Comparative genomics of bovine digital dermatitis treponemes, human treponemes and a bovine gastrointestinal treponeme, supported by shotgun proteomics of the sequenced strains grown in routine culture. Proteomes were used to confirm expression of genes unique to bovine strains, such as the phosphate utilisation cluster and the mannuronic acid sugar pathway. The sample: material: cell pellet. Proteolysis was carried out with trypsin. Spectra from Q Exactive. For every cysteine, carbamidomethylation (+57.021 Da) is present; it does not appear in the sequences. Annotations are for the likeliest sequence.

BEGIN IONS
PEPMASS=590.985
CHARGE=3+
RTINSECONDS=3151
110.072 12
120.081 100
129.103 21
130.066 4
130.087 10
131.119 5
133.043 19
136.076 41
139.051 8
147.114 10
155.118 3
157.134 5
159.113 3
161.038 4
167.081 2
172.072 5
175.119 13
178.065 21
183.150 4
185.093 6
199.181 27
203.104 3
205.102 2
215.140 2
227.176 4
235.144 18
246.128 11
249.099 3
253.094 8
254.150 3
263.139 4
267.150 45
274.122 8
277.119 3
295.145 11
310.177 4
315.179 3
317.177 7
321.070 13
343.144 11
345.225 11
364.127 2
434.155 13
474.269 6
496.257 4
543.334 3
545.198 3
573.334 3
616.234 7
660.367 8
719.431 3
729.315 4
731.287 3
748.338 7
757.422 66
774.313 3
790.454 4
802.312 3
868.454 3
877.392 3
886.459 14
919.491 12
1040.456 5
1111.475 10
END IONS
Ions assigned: 175.119: y1 | 345.225: y3 | 573.334: y5 | 660.367: y6 | 215.140: b2 | 120.081: immonium F | 136.076: immonium Y
ID: TISADSLYFLSLDGLR (85%)
Elemental formula: C80H127N19O26
Calculated mass: 1769.9200 Da
Explained intensity: 26%
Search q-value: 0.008
Measured neutral mass: 1769.933 Da